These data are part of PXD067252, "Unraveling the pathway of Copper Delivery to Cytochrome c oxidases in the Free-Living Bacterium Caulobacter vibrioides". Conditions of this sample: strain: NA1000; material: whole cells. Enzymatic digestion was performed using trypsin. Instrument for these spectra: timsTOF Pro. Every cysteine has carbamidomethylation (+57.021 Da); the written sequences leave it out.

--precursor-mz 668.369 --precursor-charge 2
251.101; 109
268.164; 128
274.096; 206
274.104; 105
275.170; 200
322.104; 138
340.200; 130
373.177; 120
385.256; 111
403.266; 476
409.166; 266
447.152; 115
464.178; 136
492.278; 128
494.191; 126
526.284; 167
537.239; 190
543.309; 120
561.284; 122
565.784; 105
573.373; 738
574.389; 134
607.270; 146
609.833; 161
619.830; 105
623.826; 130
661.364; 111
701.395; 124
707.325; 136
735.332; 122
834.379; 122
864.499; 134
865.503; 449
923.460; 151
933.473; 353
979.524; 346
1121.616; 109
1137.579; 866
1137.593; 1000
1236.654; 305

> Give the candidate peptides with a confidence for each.
VVSADYQGLKAGK
Est. probability: 0.99

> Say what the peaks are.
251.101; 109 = n/a
268.164; 128 = b_3-H2O+
274.096; 206 = n/a
274.104; 105 = internal SAD
275.170; 200 = y_3+
322.104; 138 = n/a
340.200; 130 = n/a
373.177; 120 = n/a
385.256; 111 = y_4-H2O+
403.266; 476 = y_4+
409.166; 266 = n/a
447.152; 115 = n/a
464.178; 136 = internal DYQG
492.278; 128 = n/a
494.191; 126 = n/a
526.284; 167 = n/a
537.239; 190 = n/a
543.309; 120 = n/a
561.284; 122 = n/a
565.784; 105 = n/a
573.373; 738 = y_6+
574.389; 134 = n/a
607.270; 146 = n/a
609.833; 161 = y_12-H2O++
619.830; 105 = n/a
623.826; 130 = n/a
661.364; 111 = n/a
701.395; 124 = n/a
707.325; 136 = n/a
735.332; 122 = n/a
834.379; 122 = n/a
864.499; 134 = y_8+
865.503; 449 = n/a
923.460; 151 = n/a
933.473; 353 = b_9+
979.524; 346 = y_9+
1121.616; 109 = n/a
1137.579; 866 = n/a
1137.593; 1000 = y_11+
1236.654; 305 = y_12+

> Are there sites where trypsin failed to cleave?
Number missed: 1, directly after K10.